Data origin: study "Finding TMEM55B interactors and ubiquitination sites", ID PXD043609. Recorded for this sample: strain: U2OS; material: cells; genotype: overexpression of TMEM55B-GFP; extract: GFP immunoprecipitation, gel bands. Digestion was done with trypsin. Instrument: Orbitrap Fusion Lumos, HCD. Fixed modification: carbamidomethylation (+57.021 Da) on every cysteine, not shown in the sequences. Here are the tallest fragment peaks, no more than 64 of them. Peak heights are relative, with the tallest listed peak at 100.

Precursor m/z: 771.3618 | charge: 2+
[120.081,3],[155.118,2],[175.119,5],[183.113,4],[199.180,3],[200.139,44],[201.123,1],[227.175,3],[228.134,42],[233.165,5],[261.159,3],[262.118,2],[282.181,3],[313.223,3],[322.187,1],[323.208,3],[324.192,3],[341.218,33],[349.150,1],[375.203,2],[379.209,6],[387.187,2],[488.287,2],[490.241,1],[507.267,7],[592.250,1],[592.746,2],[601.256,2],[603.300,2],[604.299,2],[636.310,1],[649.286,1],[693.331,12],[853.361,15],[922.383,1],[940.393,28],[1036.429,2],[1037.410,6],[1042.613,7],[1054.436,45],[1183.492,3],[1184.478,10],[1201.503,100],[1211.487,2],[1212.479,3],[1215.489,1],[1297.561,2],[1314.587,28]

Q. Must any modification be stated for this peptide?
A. No modifications to list.

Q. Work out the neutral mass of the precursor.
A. Using (m/z − 1.00728) × 2, the mass is 1540.709 Da.

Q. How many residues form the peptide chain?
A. The peptide has 13 residues.

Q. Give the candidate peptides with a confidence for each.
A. NLIFNSCGEQGFR (prob. 99%)

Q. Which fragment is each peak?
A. {"immonium F": 120.081, "y1": 175.119, "int(LI-CO)": 199.180, "a2": 200.139, "int(LI)": 227.175, "b2": 228.134, "int(IF-CO)": 233.165, "int(IF)": 261.159, "int(FN)": 262.118, "a3": 313.223, "y2": 322.187, "b3-H2O": 323.208, "b3-NH3": 324.192, "b3": 341.218, "int(FNS)": 349.150, "int(IFN)": 375.203, "y3": 379.209, "b4": 488.287, "y4-NH3": 490.241, "y4": 507.267, "y10-H2O++": 592.250, "y10-NH3++": 592.746, "y10++": 601.256, "y5": 636.310, "y11-NH3++": 649.286, "y6": 693.331, "y7": 853.361, "y8-H2O": 922.383, "y8": 940.393, "y9-H2O": 1036.429, "y9-NH3": 1037.410, "y9": 1054.436, "y10-H2O": 1183.492, "y10-NH3": 1184.478, "y10": 1201.503, "y11-NH3": 1297.561, "y11": 1314.587}

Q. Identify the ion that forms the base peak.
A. The m/z 1201.503 peak is y10, meaning the last 10 residues (FNSCGEQGFR), charge 1+.